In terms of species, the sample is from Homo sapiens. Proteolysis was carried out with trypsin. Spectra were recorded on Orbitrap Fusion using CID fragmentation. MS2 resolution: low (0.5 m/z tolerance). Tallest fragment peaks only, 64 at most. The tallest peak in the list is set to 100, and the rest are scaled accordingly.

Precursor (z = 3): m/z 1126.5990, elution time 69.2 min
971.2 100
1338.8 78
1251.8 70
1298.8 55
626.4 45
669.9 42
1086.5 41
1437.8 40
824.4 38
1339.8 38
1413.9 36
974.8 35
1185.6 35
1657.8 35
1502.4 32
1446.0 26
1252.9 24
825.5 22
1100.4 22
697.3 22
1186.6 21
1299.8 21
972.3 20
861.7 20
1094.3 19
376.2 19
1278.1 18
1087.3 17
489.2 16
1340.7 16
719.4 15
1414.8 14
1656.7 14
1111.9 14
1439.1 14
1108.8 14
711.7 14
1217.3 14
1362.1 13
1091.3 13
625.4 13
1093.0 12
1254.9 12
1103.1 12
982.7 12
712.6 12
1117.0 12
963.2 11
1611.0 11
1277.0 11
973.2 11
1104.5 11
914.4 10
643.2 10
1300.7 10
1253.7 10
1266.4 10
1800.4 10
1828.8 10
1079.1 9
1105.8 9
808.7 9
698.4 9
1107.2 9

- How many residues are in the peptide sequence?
  26 residues.

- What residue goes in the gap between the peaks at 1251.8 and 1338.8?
  A gap of 87.0 fits serine (S), residue mass 87.0.

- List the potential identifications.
  [TMT6plex]-GNFYIFDVLDQDGNIVSPSEIQAHLK[TMT6plex] (prob. 99%)

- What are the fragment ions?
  {"376.2": "y1 +K[TMT6plex]", "489.2": "y2 +L", "626.4": "y3 +H", "825.5": "y5 +QA", "1251.8": "y9", "1338.8": "y10 +S", "669.9": "y10++", "1437.8": "y11 +V", "719.4": "y11++", "861.7": "y14++ +GNI", "1278.1": "y21++", "824.4": "b5", "1086.5": "b7 +FD", "1185.6": "b8 +V", "1298.8": "b9 +L", "1413.9": "b10 +D", "1656.7": "b12 +QD", "914.4": "b14++ +GN", "971.2": "b15++ +I", "1087.3": "b7 isotope", "1186.6": "b8 isotope", "1252.9": "y9 isotope", "1299.8": "b9 isotope", "1339.8": "y10 isotope", "1414.8": "b10 isotope"}

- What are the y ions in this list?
  y1, y2, y3, y5, y9, y10, y11, y14 and y21.